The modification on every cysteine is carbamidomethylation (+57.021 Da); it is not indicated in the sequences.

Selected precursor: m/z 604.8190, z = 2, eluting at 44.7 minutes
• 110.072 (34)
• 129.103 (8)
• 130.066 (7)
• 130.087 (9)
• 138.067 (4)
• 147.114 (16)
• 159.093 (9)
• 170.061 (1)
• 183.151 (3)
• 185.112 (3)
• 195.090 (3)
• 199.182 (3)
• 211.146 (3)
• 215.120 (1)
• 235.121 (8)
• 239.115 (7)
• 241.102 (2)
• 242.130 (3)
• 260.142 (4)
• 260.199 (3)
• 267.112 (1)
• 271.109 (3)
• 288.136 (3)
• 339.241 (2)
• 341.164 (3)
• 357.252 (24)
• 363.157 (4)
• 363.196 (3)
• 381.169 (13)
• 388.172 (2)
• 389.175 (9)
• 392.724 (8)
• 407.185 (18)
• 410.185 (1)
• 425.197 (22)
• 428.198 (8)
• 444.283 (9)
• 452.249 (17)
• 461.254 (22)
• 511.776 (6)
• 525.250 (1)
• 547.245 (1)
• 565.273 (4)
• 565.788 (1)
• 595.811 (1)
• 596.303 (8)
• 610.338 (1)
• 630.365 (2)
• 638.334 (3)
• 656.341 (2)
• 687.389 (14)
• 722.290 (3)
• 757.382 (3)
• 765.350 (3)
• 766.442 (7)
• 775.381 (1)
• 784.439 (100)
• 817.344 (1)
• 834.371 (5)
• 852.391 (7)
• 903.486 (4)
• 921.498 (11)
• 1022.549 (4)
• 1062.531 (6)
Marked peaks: y1 +K 147.114; y2 +L 260.199; y3 +P 357.252; y4 +S 444.283; y5 +W 630.365; y6 +G 687.389; y7 +P 784.439; y7^2 392.724; y8 +H 921.498; y8^2 461.254; y9 +T 1022.549; y9^2 511.776; b2 +WT 288.136; b3 +H 425.197; b6 +PGW 765.350; b7 +S 852.391; b9 +PL 1062.531; y1-H2O 129.103; y1-NH3 130.087; y3-H2O 339.241; y8-H2O 903.486; y8-H2O^2 452.249; b3-H2O 407.185; b7-H2O 834.371; a2 260.142; precursor-H2O^2 595.811; precursor-NH3^2 596.303; int PL-CO 183.151; int PL 211.146; int HP 235.121; int TH 239.115; int PGW 341.164; int PGWS 428.198; int PGWSP 525.250; int PGWSPL 638.334; imm. H 110.072; imm. W 159.093
Peptide candidates:
#1 WTHPGWSPLK (0.99)
Modified residues: none
Formula: C59H81N15O13
Theoretical neutral mass: 1207.6138 Da
Bond coverage: 9 of 9
Protein: U4/U6 small nuclear ribonucleoprotein Prp4 (PRPF4, O43172)
Protein positions: 477-486
Residues the ladder does not order: none

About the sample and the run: The sample material stems from Homo sapiens. MS/MS fragmentation: HCD.